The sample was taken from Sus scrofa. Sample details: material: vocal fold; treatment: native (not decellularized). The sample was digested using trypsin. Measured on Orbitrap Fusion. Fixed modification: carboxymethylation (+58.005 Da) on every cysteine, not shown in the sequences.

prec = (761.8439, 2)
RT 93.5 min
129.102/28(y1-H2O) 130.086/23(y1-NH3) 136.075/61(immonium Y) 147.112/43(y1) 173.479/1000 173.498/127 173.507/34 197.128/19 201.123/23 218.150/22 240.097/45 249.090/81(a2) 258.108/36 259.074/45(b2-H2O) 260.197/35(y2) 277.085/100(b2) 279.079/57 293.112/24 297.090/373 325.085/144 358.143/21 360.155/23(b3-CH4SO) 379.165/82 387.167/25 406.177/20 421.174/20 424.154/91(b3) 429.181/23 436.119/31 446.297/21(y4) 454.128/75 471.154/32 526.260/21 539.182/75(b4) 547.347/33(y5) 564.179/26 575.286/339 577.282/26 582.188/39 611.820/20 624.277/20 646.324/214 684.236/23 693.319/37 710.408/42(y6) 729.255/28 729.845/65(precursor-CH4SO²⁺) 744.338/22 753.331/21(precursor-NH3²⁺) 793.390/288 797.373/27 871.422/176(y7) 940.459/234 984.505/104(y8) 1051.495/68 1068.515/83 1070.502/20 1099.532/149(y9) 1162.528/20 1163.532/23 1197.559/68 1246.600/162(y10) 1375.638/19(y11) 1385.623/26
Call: M(ox)EFDICYTSVLK [99%]
PTMs: oxidation on M1
Calculated mass: 1521.6731 Da
Mass error: +0.1 ppm
Explained intensity: 26%
Backbone bonds with an ion: 10 of 11
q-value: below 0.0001
Residues whose order the peaks leave open: S9-V10
Probably mixed in: CYEQFFAPVCAK, 2+, precursor 761.32. Ions: 218.150 is y2; 325.085 is b2; 379.165 is y3; 454.128 is b3; 575.286 is y5; 582.188 is b4; 646.324 is y6; 729.255 is b5; 793.390 is y7; 940.459 is y8; 1068.515 is y9; 1197.559 is y10